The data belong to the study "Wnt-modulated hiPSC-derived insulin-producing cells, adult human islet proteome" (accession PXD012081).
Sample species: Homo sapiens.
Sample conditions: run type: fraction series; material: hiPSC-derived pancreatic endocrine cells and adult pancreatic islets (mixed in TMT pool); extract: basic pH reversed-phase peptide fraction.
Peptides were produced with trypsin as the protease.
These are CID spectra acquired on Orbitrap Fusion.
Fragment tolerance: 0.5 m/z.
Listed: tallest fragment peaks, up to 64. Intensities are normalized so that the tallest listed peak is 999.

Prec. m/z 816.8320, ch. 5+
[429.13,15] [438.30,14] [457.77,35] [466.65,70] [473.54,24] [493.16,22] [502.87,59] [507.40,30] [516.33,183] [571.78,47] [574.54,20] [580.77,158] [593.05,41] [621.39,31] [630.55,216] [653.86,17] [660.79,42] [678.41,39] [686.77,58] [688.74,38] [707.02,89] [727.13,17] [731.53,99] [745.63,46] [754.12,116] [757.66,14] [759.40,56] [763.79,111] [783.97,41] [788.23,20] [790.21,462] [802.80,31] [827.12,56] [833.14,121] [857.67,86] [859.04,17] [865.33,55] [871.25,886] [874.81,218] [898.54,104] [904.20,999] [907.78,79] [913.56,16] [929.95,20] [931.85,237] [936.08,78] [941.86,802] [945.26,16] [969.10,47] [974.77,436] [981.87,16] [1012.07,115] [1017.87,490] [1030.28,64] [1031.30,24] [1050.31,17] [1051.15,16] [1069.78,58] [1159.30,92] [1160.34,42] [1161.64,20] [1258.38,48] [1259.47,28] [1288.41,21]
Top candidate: [+229.1629]-NETGGGEGVEVLVNEPYEK[+229.1629]DGEK[+229.1629]GQYTHK[+229.1629] - confident
Modified residues: a TMT 6/10/11-plex tag on the N-terminus, a TMT 6/10/11-plex tag on K19, a TMT 6/10/11-plex tag on K23 and a TMT 6/10/11-plex tag on K29 | Mass error: -0.6 ppm | Explained intensity: 57% | From protein: Phosphatidylinositol transfer protein alpha isoform (PITPNA, Q00169) | Taxon: Homo sapiens | Precursor neutral mass: 4079.124 Da | Order taken from the database: N1-G6, E7-V9, P16-D20, G21-K29
Fragment ions: 745.63 -> b6 | 790.21 -> y14^3+ | 833.14 -> y15^3+ | 857.67 -> b15^2+ | 871.25 -> y16^3+ | 904.20 -> y17^3+ | 941.86 -> y18^3+ | 974.77 -> y19^3+ | 1017.87 -> y20^3+ | 1288.41 -> b20^2+